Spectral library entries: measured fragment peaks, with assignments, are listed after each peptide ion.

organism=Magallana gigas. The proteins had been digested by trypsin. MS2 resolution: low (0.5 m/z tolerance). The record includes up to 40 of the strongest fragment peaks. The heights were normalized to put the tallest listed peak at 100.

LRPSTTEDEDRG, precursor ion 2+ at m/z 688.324
> 232.3(7) = y2
> 253.2(10) = b2-NH3
> 270.3(8) = b2
> 298.2(7)
> 312.2(14)
> 347.3(9) = y3
> 411.2(19) = y7²⁺
> 412.2(6)
> 429.3(6)
> 444.3(6)
> 447.3(9)
> 476.2(24) = y4
> 524.2(8)
> 542.3(6)
> 553.9(10) = y10²⁺
> 573.6(6)
> 591.3(6) = y5
> 602.4(17)
> 603.3(6)
> 644.4(8)
> 651.0(12) = b11²⁺
> 652.3(11)
> 653.4(6)
> 666.5(11)
> 669.4(15)
> 670.4(69)
> 671.4(45)
> 672.4(20)
> 678.7(15)
> 679.6(100) = parent-H2O²⁺
> 680.4(9)
> 785.5(6) = b7
> 900.4(29) = b8
> 901.5(12) = b8 iso1
> 910.5(7)
> 1029.5(10) = b9
> 1106.4(34) = y10
> 1107.4(16) = y10 iso1
> 1144.4(14) = b10
> 1145.4(9) = b10 iso1
Reliability: confident, 99%